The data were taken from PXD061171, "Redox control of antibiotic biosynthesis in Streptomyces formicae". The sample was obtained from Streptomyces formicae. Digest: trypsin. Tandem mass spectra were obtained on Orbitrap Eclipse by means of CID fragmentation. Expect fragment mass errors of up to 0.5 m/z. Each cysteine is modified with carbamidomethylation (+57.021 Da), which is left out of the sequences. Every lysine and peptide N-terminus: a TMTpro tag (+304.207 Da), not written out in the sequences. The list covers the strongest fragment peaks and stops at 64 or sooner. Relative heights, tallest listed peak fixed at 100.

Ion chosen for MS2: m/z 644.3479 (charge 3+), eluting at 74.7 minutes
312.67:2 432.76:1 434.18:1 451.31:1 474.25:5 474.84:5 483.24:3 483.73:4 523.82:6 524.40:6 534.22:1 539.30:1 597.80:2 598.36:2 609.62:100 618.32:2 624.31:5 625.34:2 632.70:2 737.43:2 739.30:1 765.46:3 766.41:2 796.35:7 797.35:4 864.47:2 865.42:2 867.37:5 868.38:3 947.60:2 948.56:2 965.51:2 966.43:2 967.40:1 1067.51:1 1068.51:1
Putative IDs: {"VVDFVTVAGDPSHAGR": 0.99}
Modifications: only the fixed ones; Molecular formula: C79[13C]7H136N22[15N]2O26; Error: -0.7 ppm; Explained intensity: 24%; Backbone bonds with an ion: 6 of 15; Protein: DUF4232 domain-containing protein (KY5_5273c, A0A291QF04); Order not shown by the fragments: V1-F4, G9-D10, P11-R16
Peaks accounted for: 312.67 y6(2+); 474.84 y10-18(2+); 483.73 y10(2+); 624.31 y6; 625.34 y6 M+1; 765.46 b4; 796.35 y8; 797.35 y8 M+1; 864.47 b5; 867.37 y9; 868.38 y9 M+1; 966.43 y10; 967.40 y10 M+1; 1067.51 y11